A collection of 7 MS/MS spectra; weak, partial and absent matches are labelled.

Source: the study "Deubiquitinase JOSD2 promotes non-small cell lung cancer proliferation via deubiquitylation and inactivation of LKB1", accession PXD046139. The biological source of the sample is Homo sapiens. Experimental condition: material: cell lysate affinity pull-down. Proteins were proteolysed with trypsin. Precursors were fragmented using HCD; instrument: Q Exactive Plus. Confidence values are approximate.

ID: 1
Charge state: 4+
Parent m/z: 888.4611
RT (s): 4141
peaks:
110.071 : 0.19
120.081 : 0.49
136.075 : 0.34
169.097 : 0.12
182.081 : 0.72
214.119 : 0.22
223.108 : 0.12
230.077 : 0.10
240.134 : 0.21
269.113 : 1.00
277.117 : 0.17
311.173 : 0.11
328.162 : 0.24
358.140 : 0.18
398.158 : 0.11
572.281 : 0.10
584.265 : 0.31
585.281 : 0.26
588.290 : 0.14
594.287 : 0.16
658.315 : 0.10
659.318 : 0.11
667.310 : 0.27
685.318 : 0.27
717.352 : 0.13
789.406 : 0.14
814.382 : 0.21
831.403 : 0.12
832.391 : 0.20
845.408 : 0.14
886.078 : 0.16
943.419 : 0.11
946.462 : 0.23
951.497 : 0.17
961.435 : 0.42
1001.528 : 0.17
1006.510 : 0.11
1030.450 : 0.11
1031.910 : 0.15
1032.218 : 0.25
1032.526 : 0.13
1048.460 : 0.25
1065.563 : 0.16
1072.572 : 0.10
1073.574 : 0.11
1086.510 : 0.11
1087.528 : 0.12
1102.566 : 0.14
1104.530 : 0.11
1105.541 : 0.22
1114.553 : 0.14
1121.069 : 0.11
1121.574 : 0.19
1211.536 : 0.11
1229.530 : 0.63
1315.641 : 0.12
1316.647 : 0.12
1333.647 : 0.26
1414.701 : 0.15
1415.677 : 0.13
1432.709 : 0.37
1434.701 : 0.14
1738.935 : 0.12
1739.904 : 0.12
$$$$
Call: unidentified

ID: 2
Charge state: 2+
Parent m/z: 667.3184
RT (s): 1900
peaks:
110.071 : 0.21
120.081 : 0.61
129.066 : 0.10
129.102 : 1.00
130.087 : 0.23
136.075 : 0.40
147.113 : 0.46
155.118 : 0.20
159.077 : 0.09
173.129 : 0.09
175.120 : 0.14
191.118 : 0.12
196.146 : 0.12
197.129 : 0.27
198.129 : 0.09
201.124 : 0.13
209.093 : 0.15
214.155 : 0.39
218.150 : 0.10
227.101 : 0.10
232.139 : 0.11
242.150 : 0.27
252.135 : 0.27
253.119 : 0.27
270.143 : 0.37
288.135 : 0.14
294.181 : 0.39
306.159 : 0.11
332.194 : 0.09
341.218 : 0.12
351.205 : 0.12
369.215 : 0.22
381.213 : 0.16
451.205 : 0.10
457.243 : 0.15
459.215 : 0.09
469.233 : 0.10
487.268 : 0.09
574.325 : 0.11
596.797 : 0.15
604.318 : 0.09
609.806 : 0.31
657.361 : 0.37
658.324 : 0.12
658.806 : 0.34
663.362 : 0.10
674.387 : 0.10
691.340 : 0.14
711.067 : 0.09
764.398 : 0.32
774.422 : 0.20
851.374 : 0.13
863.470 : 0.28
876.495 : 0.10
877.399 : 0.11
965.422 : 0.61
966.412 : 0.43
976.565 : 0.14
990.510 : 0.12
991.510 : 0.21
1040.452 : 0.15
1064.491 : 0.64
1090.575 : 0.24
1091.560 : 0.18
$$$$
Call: [+26.0157]-DKVNC[+57.0215]SFYFK [fairly confident]
Peak identities:
| m/z | ion |
|---|---|
| 147.113 | y1 |
| 294.181 | y2 |
| 457.243 | y3 |
| 604.318 | y4 |
| 691.340 | y5 |
| 851.374 | y6 |
| 965.422 | y7 |
| 1064.491 | y8 |
| 596.797 | y9^2 |
| 270.143 | b2 |
| 369.215 | b3 |
| 877.399 | b7 |
| 1040.452 | b8 |
| 129.102 | y1-H2O |
| 130.087 | y1-NH3 |
| 252.135 | b2-H2O |
| 253.119 | b2-NH3 |
| 351.205 | b3-H2O |
| 242.150 | a2 |
| 341.218 | a3 |
| 658.806 | prec-NH3^2 |
| 120.081 | imm. F |
| 136.075 | imm. Y |

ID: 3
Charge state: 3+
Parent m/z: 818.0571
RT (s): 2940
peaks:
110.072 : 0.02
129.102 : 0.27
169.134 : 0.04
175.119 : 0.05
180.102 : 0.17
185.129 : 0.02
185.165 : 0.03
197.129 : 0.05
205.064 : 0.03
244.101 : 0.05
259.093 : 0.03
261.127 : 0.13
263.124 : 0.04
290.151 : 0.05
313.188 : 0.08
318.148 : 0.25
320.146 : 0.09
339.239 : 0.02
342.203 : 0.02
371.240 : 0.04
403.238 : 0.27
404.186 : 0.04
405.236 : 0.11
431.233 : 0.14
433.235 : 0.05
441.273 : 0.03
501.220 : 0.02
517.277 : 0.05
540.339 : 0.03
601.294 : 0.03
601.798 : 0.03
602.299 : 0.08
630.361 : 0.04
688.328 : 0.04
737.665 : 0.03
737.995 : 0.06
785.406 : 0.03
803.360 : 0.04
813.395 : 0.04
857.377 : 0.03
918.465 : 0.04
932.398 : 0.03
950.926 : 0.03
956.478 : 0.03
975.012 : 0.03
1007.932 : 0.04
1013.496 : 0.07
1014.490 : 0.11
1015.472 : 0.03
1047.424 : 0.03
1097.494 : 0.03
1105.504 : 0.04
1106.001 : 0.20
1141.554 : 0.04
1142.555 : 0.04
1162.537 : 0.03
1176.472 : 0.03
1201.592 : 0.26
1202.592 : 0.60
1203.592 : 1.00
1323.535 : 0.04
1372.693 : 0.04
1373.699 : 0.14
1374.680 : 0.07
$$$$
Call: KLPVDSVFN[+0.9840]KFEDEDSDDVPR [fairly confident]
Peak identities:
| m/z | ion |
|---|---|
| 175.119 | y1 |
| 371.240 | y3 |
| 601.294 | y5 |
| 688.328 | y6 |
| 803.360 | y7 |
| 932.398 | y8 |
| 1047.424 | y9 |
| 1176.472 | y10 |
| 1323.535 | y11 |
| 857.377 | y14^2 |
| 1007.932 | y17^2 |
| 1106.001 | y19^2 |
| 737.665 | y19^3 |
| 1162.537 | y20^2 |
| 339.239 | b3 |
| 1097.494 | y19-NH3^2 |
| 737.995 | y19^3 isotope |

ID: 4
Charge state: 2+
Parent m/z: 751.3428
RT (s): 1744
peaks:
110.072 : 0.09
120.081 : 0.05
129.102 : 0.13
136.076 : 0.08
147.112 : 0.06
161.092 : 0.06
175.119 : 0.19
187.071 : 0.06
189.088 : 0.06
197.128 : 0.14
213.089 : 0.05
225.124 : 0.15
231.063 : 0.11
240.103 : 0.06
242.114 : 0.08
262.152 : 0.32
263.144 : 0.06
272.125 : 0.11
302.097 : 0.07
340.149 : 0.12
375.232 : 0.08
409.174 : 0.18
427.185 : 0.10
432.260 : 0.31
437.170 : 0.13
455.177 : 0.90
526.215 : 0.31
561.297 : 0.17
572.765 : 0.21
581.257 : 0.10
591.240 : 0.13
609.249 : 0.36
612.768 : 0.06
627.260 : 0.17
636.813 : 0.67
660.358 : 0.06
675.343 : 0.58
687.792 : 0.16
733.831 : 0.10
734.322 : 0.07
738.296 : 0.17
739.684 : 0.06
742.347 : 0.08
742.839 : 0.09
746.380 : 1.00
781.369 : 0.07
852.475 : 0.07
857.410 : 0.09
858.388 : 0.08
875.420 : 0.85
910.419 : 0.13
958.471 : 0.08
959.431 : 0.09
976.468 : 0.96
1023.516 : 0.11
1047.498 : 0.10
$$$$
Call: [-18.0106]-ELDDATEANEGLSR [leaning]
Peak identities:
| m/z | ion |
|---|---|
| 175.119 | y1 |
| 262.152 | y2 |
| 375.232 | y3 |
| 432.260 | y4 |
| 561.297 | y5 |
| 675.343 | y6 |
| 746.380 | y7 |
| 875.420 | y8 |
| 976.468 | y9 |
| 1047.498 | y10 |
| 225.124 | b2 |
| 340.149 | b3 |
| 455.177 | b4 |
| 526.215 | b5 |
| 627.260 | b6 |
| 857.410 | y8-H2O |
| 858.388 | y8-NH3 |
| 958.471 | y9-H2O |
| 959.431 | y9-NH3 |
| 572.765 | y11-H2O^2 |
| 437.170 | b4-H2O |
| 609.249 | b6-H2O |
| 738.296 | b7-H2O |
| 197.128 | a2 |
| 427.185 | a4 |
| 742.347 | prec-H2O^2 |
| 742.839 | prec-NH3^2 |
| 187.071 | int. DA |
| 231.063 | int. DD |
| 302.097 | int. DDA |

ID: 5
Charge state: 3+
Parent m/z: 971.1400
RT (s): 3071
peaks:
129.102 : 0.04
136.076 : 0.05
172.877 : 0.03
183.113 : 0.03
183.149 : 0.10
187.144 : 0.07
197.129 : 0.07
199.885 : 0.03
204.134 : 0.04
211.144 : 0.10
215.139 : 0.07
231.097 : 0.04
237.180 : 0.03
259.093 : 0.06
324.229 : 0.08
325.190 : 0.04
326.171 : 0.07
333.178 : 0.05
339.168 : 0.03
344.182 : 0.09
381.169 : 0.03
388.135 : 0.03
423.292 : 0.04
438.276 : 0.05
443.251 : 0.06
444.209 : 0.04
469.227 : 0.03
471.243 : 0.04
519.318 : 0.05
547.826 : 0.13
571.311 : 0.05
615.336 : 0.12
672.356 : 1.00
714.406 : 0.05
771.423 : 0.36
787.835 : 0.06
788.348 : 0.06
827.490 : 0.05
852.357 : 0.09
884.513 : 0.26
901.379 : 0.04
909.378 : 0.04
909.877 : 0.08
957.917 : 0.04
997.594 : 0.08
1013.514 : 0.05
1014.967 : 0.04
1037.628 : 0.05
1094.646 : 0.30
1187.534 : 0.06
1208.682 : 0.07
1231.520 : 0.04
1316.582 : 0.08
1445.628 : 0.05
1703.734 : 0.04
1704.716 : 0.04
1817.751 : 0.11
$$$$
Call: LTEVQDDKEEEEEENPLLVPLEE[+57.0215]K [tentative]; or LTEVQDDKEEEEEENPLLVPLEEK[+57.0215] [doubtful]
The fragments leave the site open.
Peak identities (first sequence):
| m/z | ion |
|---|---|
| 333.178 | y2 |
| 672.356 | y5 |
| 771.423 | y6 |
| 884.513 | y7 |
| 997.594 | y8 |
| 1094.646 | y9 |
| 547.826 | y9^2 |
| 1208.682 | y10 |
| 215.139 | b2 |
| 344.182 | b3 |
| 443.251 | b4 |
| 571.311 | b5 |
| 1187.534 | b10 |
| 1316.582 | b11 |
| 1445.628 | b12 |
| 787.835 | b13^2 |
| 1703.734 | b14 |
| 852.357 | b14^2 |
| 1817.751 | b15 |
| 909.378 | b15^2 |
| 957.917 | b16^2 |
| 129.102 | y1-H2O |
| 444.209 | y3-H2O |
| 197.129 | b2-H2O |
| 326.171 | b3-H2O |
| 187.144 | a2 |
| 183.149 | int. PL-CO |
| 211.144 | int. PL |
| 231.097 | int. TE |
| 259.093 | int. EE |
| 324.229 | int. PLL |
| 325.190 | int. NPL |
| 388.135 | int. EEE |
| 909.877 | b15^2 isotope |

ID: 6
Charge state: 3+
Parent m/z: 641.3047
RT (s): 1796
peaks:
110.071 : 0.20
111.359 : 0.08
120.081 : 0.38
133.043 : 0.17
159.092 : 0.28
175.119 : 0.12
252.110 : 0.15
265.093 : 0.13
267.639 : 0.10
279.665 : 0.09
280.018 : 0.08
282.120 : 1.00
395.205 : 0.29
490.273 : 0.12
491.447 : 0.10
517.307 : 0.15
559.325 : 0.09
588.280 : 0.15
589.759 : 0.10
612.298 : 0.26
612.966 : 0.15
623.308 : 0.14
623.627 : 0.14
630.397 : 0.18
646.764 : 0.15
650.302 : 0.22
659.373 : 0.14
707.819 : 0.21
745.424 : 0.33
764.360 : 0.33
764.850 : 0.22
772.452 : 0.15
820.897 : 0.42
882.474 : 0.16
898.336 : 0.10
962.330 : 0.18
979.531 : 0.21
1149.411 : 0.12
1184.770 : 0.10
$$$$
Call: SH[+57.0215]LLDC[+57.0215]C[+57.0215]PHDILAGTR [tentative]; or [+57.0215]-SHLLDC[+57.0215]C[+57.0215]PHDILAGTR [doubtful]
The fragments leave the site open.
Peak identities (first sequence):
| m/z | ion |
|---|---|
| 175.119 | y1 |
| 517.307 | y5 |
| 630.397 | y6 |
| 745.424 | y7 |
| 882.474 | y8 |
| 979.531 | y9 |
| 490.273 | y9^2 |
| 650.302 | y11^2 |
| 707.819 | y12^2 |
| 764.360 | y13^2 |
| 820.897 | y14^2 |
| 612.298 | y15^3 |
| 282.120 | b2 |
| 395.205 | b3 |
| 623.308 | b5 |
| 646.764 | b10^2 |
| 110.071 | imm. H |
| 133.043 | imm. C(cam) |

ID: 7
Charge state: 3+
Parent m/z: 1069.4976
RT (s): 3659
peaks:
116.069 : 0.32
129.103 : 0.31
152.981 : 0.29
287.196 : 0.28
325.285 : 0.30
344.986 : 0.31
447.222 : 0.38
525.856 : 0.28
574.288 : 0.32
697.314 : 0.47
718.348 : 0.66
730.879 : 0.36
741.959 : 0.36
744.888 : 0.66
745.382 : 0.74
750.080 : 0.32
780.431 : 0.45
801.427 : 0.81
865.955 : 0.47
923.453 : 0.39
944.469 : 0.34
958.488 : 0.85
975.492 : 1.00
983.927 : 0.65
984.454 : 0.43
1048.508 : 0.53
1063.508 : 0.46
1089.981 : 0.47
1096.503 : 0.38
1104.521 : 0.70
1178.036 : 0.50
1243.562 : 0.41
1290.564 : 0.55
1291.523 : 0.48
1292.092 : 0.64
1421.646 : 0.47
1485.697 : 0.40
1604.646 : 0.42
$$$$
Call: KRPNLFASDMQSLIENAEM[+15.9949]STESYDQGK via the M+1 peak [tentative]
Peak identities:
| m/z | ion |
|---|---|
| 447.222 | y4 |
| 697.314 | y6 |
| 1604.646 | y14 |
| 744.888 | b13^2 |
| 801.427 | b14^2 |
| 865.955 | b15^2 |
| 958.488 | b17^2 |
| 129.103 | y1-H2O |
| 1290.564 | y23-NH3^2 |
| 1063.508 | prec-NH3^3 |